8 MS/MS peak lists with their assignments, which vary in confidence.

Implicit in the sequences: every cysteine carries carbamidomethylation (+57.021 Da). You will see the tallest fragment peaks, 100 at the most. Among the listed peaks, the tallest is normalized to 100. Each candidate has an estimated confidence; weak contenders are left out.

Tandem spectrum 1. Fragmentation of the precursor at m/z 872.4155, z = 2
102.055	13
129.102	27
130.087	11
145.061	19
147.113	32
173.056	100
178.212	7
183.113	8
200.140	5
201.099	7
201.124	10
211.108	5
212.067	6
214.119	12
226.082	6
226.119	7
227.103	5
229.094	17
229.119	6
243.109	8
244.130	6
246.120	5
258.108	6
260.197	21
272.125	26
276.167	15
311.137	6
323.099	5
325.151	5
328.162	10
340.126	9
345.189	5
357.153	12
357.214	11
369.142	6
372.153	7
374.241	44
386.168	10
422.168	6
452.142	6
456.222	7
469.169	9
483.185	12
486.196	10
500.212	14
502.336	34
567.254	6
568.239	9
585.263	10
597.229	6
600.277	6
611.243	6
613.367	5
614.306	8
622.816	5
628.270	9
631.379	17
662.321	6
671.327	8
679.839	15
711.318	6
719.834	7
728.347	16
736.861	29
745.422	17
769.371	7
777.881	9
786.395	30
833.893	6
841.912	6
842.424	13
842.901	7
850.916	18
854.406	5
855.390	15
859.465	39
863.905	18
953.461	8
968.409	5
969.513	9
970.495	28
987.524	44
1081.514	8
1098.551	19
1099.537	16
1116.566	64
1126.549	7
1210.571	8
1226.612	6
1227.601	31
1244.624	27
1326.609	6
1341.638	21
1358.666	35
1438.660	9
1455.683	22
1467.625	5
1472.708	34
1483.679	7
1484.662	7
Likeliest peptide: (+42.01)-EVNNQEQNNEKNLK at M+1, fair; (+42.01)-EVN(+0.98)NQEQNNEKNLK, speculative
The 1 Da shift has two readings: isotope or deamidation.
Marked peaks for the first candidate: 147.113 y1+, 260.197 y2+, 374.241 y3+, 502.336 y4+, 631.379 y5+, 745.422 y6+, 859.465 y7+, 987.524 y8+, 1116.566 y9+, 1244.624 y10+, 622.816 y10++, 1358.666 y11+, 679.839 y11++, 1472.708 y12+, 736.861 y12++, 786.395 y13++, 129.102 y1-H2O+, 130.087 y1-NH3+, 357.214 y3-NH3+, 613.367 y5-H2O+, 969.513 y8-H2O+, 970.495 y8-NH3+, 1098.551 y9-H2O+, 1099.537 y9-NH3+, 1226.612 y10-H2O+, 1227.601 y10-NH3+, 614.306 y10-NH3++, 1341.638 y11-NH3+, 671.327 y11-NH3++, 1455.683 y12-NH3+, 728.347 y12-NH3++, 777.881 y13-NH3++, 201.099 NN-CO internal, 214.119 VN internal, 229.094 NN internal, 243.109 NQ internal, 258.108 QE internal, 328.162 VNN internal, 357.153 NNQ internal, 372.153 NQE internal, 386.168 QEQ internal, 456.222 VNNQ internal, 486.196 NNQE internal, 500.212 NQEQ internal, 102.055 immonium E

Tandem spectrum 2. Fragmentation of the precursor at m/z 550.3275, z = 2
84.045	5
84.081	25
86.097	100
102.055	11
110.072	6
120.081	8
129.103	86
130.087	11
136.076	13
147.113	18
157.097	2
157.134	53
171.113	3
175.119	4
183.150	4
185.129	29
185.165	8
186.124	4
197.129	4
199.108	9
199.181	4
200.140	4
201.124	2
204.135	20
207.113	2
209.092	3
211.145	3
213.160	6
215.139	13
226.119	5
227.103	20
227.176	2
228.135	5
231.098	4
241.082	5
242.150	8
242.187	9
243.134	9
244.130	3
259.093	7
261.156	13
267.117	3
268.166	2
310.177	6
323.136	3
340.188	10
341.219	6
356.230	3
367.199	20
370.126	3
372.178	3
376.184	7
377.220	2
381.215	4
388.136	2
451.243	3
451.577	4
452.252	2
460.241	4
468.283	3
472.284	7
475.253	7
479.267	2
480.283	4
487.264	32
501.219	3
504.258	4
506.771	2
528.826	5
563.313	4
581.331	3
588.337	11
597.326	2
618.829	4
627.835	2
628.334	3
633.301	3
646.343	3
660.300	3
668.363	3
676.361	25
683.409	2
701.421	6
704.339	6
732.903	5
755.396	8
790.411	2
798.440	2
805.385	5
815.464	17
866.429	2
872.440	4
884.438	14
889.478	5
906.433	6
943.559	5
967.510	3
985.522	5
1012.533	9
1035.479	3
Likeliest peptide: (+42.01)-IKNILVDNK at M+1, firm
Marked peaks: 147.113 y1+, 261.156 y2+, 376.184 y3+, 475.253 y4+, 588.337 y5+, 701.421 y6+, 815.464 y7+, 943.559 y8+, 472.284 y8++, 129.103 y1-H2O+, 130.087 y1-NH3+, 244.130 y2-NH3+, 683.409 y6-H2O+, 798.440 y7-NH3+, 381.215 b3-NH3+, 341.219 NIL internal, 356.230 KNI internal, 84.081 immonium K-NH3, 86.097 immonium L/I

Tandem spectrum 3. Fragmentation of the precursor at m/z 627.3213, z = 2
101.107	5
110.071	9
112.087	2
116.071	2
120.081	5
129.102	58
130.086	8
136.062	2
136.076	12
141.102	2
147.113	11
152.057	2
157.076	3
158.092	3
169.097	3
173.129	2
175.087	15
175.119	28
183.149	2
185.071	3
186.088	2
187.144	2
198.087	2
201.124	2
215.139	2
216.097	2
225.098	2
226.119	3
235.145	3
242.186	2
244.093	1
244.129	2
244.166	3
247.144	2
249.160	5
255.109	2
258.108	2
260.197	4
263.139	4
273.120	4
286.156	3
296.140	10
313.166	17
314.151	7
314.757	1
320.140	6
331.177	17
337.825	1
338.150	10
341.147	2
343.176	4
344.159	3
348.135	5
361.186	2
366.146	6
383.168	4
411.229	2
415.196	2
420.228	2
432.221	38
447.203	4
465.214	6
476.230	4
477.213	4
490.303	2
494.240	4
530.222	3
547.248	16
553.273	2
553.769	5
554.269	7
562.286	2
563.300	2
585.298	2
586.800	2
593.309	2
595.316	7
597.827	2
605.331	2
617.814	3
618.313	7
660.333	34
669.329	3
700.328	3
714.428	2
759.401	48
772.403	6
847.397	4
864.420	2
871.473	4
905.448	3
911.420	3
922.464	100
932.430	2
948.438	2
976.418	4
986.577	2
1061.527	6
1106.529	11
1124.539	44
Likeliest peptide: KW(+15.99)YVIDAADR at M+1, firm
Marked peaks: 175.119 y1+, 361.186 y3+, 432.221 y4+, 547.248 y5+, 660.333 y6+, 759.401 y7+, 922.464 y8+, 1124.539 y9+, 331.177 b2+, 494.240 b3+, 593.309 b4+, 158.092 y1-NH3+, 273.120 y2-NH3+, 343.176 y3-H2O+, 344.159 y3-NH3+, 415.196 y4-NH3+, 530.222 y5-NH3+, 1106.529 y9-H2O+, 553.769 y9-H2O++, 313.166 b2-H2O+, 314.151 b2-NH3+, 476.230 b3-H2O+, 477.213 b3-NH3+, 101.107 a1+, 617.814 p-H2O++, 618.313 p-NH3++, 235.145 YV-CO internal, 258.108 DAA internal, 263.139 YV internal, 338.150 W(+15.99)Y-CO internal, 366.146 W(+15.99)Y internal, 465.214 W(+15.99)YV internal, 112.087 immonium R-NH3, 136.076 immonium Y, 554.269 y9-H2O++ iso1

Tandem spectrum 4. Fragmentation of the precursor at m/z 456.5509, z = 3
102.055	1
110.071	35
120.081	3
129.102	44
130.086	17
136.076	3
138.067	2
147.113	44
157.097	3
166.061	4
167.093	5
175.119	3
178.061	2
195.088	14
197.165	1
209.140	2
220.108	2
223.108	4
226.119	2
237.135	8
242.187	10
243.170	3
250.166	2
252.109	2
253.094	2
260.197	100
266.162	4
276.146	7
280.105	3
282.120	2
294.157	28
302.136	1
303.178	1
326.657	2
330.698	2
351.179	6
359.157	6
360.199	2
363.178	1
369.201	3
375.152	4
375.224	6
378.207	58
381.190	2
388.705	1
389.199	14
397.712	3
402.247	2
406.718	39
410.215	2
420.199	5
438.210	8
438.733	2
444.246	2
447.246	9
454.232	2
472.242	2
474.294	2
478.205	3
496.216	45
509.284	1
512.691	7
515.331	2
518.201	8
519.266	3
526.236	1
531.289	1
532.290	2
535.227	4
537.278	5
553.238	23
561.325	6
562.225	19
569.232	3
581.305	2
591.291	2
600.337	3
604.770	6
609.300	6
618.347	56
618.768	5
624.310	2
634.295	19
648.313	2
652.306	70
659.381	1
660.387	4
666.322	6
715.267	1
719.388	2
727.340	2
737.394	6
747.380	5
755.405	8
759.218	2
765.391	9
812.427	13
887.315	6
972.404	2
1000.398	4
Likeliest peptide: not identified

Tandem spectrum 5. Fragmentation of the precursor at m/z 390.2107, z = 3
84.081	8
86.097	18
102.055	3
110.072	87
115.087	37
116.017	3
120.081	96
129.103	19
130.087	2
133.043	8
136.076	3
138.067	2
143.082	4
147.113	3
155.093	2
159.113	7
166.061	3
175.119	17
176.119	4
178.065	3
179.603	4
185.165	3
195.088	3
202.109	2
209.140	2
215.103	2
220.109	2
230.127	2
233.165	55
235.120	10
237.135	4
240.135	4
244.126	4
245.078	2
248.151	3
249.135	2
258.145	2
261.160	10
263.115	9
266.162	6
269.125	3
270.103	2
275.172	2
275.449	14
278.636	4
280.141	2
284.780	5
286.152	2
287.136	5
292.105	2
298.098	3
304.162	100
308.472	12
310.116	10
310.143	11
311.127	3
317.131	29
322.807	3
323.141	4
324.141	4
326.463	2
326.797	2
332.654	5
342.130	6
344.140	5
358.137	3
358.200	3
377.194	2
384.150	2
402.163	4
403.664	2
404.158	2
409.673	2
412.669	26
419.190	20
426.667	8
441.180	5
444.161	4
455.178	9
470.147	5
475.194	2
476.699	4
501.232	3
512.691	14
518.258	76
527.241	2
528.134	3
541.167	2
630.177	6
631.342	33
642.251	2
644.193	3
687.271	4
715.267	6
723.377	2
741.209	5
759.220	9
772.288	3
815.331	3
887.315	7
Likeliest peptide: (+42.01)-LAVN(+0.98)PLVDER, firm
Precursor mass error: -2.8 ppm
Marked peaks: 175.119 y1+, 304.162 y2+, 419.190 y3+, 518.258 y4+, 631.342 y5+, 286.152 y2-H2O+, 287.136 y2-NH3+, 402.163 y3-NH3+, 501.232 y4-NH3+, 344.140 VDE internal, 86.097 immonium L/I, 102.055 immonium E

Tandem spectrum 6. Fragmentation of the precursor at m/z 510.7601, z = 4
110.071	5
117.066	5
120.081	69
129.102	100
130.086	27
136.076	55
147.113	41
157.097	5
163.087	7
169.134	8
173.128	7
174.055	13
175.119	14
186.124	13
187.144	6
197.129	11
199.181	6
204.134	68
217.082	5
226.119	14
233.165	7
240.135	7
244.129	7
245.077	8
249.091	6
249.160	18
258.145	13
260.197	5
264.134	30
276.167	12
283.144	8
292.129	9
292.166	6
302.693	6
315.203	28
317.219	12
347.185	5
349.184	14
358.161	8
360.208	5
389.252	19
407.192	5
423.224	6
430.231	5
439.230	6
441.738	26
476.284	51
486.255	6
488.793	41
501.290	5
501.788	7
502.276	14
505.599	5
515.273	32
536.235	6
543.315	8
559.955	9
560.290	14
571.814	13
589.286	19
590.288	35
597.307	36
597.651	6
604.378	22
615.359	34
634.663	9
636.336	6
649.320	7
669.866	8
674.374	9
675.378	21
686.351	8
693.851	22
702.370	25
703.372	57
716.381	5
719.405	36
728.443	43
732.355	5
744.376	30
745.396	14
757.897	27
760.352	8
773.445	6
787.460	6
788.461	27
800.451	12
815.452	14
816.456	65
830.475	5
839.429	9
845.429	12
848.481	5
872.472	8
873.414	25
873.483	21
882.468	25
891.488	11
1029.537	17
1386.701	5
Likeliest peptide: M(+15.99)TLYKDELFYDKSITR at M+1, firm
Marked peaks: 175.119 y1+, 276.167 y2+, 389.252 y3+, 476.284 y4+, 604.378 y5+, 302.693 y5++, 719.405 y6+, 360.208 y6++, 882.468 y7+, 441.738 y7++, 1029.537 y8+, 515.273 y8++, 571.814 y9++, 636.336 y10++, 1386.701 y11+, 693.851 y11++, 757.897 y12++, 505.599 y12+++, 839.429 y13++, 559.955 y13+++, 597.651 y14+++, 249.091 b2+, 186.124 y3-H2O++, 358.161 DEL internal, 407.192 YKD internal, 486.255 KDEL internal, 536.235 YKDE internal, 120.081 immonium F, 136.076 immonium Y, 560.290 y13+++ iso1

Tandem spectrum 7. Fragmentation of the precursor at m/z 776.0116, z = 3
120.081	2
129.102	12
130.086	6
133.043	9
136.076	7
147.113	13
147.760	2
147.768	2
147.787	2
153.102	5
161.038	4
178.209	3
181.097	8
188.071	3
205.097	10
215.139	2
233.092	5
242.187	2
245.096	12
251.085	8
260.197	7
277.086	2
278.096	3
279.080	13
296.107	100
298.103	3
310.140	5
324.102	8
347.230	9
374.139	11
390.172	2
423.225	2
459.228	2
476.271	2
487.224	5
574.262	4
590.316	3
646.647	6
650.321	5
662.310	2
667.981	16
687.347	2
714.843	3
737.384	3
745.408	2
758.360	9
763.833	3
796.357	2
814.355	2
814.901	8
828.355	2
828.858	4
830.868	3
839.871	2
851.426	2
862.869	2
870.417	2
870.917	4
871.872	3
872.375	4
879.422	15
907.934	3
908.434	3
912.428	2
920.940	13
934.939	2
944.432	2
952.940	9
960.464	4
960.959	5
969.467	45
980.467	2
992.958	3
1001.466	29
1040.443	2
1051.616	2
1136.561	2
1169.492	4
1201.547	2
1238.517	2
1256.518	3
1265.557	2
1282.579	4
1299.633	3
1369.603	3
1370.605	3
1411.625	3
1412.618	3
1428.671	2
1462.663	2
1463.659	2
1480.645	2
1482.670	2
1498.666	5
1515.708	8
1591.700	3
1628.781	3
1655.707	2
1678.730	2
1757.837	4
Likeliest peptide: CYPM(+15.99)EISEYRENFNESLK at M+1, firm
Marked peaks: 147.113 y1+, 260.197 y2+, 347.230 y3+, 476.271 y4+, 590.316 y5+, 737.384 y6+, 851.426 y7+, 980.467 y8+, 1136.561 y9+, 1299.633 y10+, 650.321 y10++, 1428.671 y11+, 714.843 y11++, 1515.708 y12+, 758.360 y12++, 1628.781 y13+, 814.901 y13++, 1757.837 y14+, 879.422 y14++, 952.940 y15++, 1001.466 y16++, 667.981 y16+++, 324.102 b2+, 129.102 y1-H2O+, 130.086 y1-NH3+, 242.187 y2-H2O+, 870.417 y14-H2O++, 870.917 y14-NH3++, 920.940 y15-CH4SO++, 944.432 y15-NH3++, 969.467 y16-CH4SO++, 992.958 y16-NH3++, 133.043 a1+, 296.107 a2+, 245.096 PM(+15.99) internal, 277.086 M(+15.99)E internal, 374.139 PM(+15.99)E internal, 390.172 M(+15.99)EI internal, 487.224 PM(+15.99)EI internal, 574.262 PM(+15.99)EIS internal, 120.081 immonium F, 136.076 immonium Y

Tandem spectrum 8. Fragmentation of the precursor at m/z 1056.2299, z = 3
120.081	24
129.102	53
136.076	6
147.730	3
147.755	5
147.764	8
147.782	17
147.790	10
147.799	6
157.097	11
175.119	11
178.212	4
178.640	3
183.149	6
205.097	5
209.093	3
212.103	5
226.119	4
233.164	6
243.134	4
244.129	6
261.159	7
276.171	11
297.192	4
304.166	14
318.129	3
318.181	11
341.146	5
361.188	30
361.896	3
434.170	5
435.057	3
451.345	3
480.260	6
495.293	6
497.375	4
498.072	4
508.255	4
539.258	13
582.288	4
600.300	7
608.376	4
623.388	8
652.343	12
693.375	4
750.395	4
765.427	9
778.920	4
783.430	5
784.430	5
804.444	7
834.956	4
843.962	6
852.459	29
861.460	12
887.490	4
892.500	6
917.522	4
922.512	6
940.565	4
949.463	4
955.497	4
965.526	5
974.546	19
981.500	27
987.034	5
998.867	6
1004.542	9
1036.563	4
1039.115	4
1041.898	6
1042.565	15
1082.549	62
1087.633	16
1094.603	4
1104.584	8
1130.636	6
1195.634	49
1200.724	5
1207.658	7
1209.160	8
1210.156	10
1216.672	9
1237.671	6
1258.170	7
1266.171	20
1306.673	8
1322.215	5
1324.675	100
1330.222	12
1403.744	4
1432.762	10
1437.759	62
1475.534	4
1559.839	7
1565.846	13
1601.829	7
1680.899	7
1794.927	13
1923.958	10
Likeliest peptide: (+42.01)-LFGFKGGPLGLLENDKIELTESLINSYR at M+1, firm
Marked peaks: 175.119 y1+, 539.258 y4+, 652.343 y5+, 765.427 y6+, 852.459 y7+, 981.500 y8+, 1082.549 y9+, 1195.634 y10+, 1324.675 y11+, 1437.759 y12+, 1565.846 y13+, 783.430 y13++, 1794.927 y15+, 1923.958 y16+, 1209.160 y21++, 1237.671 y22++, 1266.171 y23++, 1330.222 y24++, 1403.744 y25++, 318.181 b5++, 1042.565 b19++, 1306.673 y11-H2O+, 205.097 FG internal, 212.103 GGP internal, 243.134 LE internal, 244.129 DK internal, 276.171 FK internal, 318.129 TES internal, 480.260 FGFK internal, 120.081 immonium F, 136.076 immonium Y

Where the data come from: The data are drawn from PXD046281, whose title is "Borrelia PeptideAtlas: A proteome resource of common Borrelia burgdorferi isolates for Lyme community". Source organism: Borreliella burgdorferi. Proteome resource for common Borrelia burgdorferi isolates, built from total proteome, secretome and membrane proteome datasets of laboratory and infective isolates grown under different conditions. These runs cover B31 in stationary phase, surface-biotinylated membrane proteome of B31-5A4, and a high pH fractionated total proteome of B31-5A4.